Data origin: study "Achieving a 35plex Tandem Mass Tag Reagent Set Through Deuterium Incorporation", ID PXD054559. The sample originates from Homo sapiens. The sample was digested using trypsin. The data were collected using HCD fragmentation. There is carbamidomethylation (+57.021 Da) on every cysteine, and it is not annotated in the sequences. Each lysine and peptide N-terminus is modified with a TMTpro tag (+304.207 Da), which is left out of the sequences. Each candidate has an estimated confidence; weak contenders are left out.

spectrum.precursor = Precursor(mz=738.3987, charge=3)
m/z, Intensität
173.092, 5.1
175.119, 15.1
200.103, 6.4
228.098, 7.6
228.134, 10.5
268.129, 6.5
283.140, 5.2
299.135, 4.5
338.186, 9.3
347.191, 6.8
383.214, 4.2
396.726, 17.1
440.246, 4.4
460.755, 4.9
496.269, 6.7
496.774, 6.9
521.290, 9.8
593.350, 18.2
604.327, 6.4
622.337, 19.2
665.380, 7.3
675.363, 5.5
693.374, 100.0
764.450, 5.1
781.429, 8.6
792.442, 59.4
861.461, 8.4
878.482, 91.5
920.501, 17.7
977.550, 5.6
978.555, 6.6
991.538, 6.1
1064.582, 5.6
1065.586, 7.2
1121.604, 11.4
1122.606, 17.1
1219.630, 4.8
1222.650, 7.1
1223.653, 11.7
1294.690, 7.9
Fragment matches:
173.092 int TA
175.119 y1
200.103 int QA
228.134 int VQ
383.214 y3
521.290 b2
593.350 y5
604.327 b3-H2O
622.337 b3
665.380 a4
675.363 b4-H2O
693.374 b4
764.450 a5
781.429 y7
792.442 b5
861.461 y8-NH3
878.482 y8
920.501 b6
977.550 y9
978.555 y9 M+1
991.538 b7
1064.582 y10
1065.586 y10 M+1
1121.604 y11
1222.650 y12
Putative IDs:
  TDTAVQATGSVPSTPIAHR [99%]
Molecular formula: C88[13C]7H158N26[15N]2O32; Monoisotopic mass: 2212.1772 Da; Mass error: -1.3 ppm; Share of listed intensity explained: 79%; Bonds covered: 14 of 18; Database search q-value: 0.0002; From protein: Nuclear distribution protein nudE homolog 1 (NDE1, Q9NXR1); Species: Homo sapiens